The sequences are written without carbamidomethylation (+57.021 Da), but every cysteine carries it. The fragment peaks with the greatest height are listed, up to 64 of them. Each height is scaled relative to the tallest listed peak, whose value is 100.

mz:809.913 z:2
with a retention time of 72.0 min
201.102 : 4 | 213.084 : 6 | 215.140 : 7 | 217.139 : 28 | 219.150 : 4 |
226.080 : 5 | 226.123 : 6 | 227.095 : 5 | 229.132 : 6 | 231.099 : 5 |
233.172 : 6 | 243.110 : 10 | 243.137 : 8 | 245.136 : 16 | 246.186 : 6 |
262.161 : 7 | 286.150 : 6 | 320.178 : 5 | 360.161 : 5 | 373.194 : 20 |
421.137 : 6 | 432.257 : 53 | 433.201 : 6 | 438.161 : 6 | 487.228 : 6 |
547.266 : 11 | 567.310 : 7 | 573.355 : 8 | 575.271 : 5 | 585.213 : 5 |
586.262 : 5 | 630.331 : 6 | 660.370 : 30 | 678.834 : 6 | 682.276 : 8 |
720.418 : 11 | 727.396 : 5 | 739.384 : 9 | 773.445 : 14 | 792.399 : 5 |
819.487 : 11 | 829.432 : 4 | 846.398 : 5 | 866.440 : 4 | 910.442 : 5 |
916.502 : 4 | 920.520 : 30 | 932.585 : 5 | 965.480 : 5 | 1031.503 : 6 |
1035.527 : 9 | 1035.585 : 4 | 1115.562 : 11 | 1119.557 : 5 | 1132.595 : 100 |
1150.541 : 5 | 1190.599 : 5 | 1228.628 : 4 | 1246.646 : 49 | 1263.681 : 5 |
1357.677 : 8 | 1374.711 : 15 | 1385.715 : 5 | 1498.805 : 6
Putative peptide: MIQNPDFILDGLSR
Match confidence: near certain, 99%
Calculated mass: 1617.8185 Da
Intensity explained: 61%
Backbone bonds with an ion: 9 of 13
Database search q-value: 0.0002
Protein match: Calpain catalytic domain-containing protein (LOC110505912, A0A8C7W2W8)
Location: 81-94
Protein's organism: Oncorhynchus mykiss
Residues whose order the peaks leave open: M1-I2, L9-D10, G11-L12, S13-R14
Assigned peaks:
ion	m/z
a2	217.14
int QN	243.11
b2	245.14
b3	373.19
y4	432.26
b4	487.23
y6	660.37
b6-NH3	682.28
y7	773.45
b7	846.40
y8	920.52
y9	1035.53
y10-NH3	1115.56
y10	1132.60
y11-H2O	1228.63
y11	1246.65
b12	1357.68
y12	1374.71

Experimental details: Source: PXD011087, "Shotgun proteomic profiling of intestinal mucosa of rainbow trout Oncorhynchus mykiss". Sample: Oncorhynchus mykiss. Posterior intestinal mucosa scraped, pooled from 3 fish, lysed in urea/thiourea/CHAPS buffer, FASP digestion with trypsin/Lys-C, iRT peptides spiked; microflow C18 LC on TripleTOF 5600+, information-dependent acquisition (Top-40) for library, SWATH for quantification. Proteins were cut into peptides with trypsin. MS instrument: TripleTOF 5600.